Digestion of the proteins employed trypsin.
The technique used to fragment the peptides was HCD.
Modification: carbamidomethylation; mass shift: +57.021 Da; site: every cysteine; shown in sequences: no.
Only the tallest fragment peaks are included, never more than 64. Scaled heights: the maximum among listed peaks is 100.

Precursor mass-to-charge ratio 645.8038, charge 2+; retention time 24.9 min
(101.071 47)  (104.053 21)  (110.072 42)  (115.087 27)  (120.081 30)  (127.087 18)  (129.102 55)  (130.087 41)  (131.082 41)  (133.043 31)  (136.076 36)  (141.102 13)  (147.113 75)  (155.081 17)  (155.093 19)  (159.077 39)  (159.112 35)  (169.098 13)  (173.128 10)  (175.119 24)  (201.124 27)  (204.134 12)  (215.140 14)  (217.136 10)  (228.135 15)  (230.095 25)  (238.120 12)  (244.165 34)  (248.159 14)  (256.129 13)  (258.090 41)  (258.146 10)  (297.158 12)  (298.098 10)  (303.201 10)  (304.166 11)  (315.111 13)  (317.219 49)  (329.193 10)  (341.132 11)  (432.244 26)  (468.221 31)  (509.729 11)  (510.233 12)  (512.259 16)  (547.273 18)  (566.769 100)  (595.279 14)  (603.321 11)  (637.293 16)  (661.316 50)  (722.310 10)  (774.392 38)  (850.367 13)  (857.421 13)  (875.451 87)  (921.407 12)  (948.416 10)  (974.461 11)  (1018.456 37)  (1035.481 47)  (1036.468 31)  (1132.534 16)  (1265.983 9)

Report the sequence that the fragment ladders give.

The precursor's neutral mass is 1289.593 Da, given m/z 645.8038 and charge 2+.

y-ion ladder, read starting at the C-terminus, from H2O plus a proton (19.018):
y1 147.113: +128.095 = K
y3 317.219: +170.106 = a mass that would fit A + V, or G + L/I
y4 432.244: +115.025 = D
y5 547.273: +115.029 = D
y6 661.316: +114.043 = N
y7 774.392: +113.076 = L/I
y8 875.451: +101.059 = T
y9 1035.481: +160.030 = C(+57.02)
y10 1132.534: +97.053 = P
MH+ minus the last y ion: 158.07 = a mass that would fit A + S, or G + T

The b ions, taken from the N-terminus, build up from a proton (1.007):
b2 159.077: +158.070 = a mass that would fit A + S, or G + T
b3 256.129: +97.052 = P

Together the steps give (158.070 Da)PCTLNDD(170.106 Da)K, with each open stretch written as its mass. Any L could be I.

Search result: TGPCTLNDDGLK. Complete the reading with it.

TG accounts for the 158.070 gap (calc. 158.069).
GL accounts for the 170.106 gap (calc. 170.106).
Peptide mass: 1289.592 Da (calculated).

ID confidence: high
Fragment assignments:
147.113: y1
317.219: y3
432.244: y4
547.273: y5
661.316: y6
774.392: y7
875.451: y8
1035.481: y9
1132.534: y10
566.769: y10^2
595.279: y11^2
159.077: b2
256.129: b3
129.102: y1-18
130.087: y1-17
1018.456: y9-17
509.729: y9-17^2
238.120: b3-18
131.082: a2
228.135: a3
637.293: parent-17^2
127.087: internal-GP-28
155.081: internal-GP
215.140: internal-TL
230.095: internal-PC-28
258.090: internal-PC
315.111: internal-GPC
133.043: Imm-C(cam)
510.233: y9-17^2 M+1